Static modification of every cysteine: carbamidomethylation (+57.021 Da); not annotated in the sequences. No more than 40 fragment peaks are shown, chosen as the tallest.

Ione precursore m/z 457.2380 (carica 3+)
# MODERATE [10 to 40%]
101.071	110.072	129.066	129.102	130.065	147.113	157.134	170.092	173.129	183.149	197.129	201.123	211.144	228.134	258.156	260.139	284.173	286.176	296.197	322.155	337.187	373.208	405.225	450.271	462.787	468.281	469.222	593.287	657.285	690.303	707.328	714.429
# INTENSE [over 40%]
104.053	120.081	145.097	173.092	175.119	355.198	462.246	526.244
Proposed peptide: TALSILNMGFM(+15.99)R
How sure: 99%
Other contenders: nothing close
Chemical formula: C59H100N16O17S2
Theoretical neutral mass: 1368.6894 Da
Precursor mass error: +2.0 ppm
Intensity explained: 72%
Backbone bonds with an ion: 8 of 11
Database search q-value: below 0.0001
Source protein: Bisucaberin biosynthesis protein C (bibC, B6EP94)
Residues: 505-516
Organism: Aliivibrio salmonicida
Neutral mass: 1368.692 Da
Order not fixed by the main ion series: T1-A2, I5-N7
Labelled peaks: 462.246 (y4-CH4SO), 145.097 (a2), 104.053 (imm. M), 173.092 (b2), 355.198 (b4-H2O), 120.081 (imm. F), 526.244 (y4), 175.119 (y1), 593.287 (y5-CH4SO), 173.129 (int. LS-CO), 201.123 (int. LS), 468.281 (b5-H2O), 707.328 (y6-CH4SO), 405.225 (y3-CH4SO), 373.208 (b4), 258.156 (y2-CH4SO), 657.285 (y5), 469.222 (y3), 286.176 (b3), 322.155 (y2), 228.134 (int. LN)

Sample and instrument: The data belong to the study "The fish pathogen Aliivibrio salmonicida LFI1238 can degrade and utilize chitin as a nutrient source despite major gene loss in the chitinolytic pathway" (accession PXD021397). The biological source of the sample is Aliivibrio salmonicida LFI1238. Recorded for this sample: strain: LFI1238; medium: minimal medium with 1% beta-chitin as sole carbon source; time: mid-exponential phase. Digestion was done with trypsin. Measured on Q Exactive (HCD).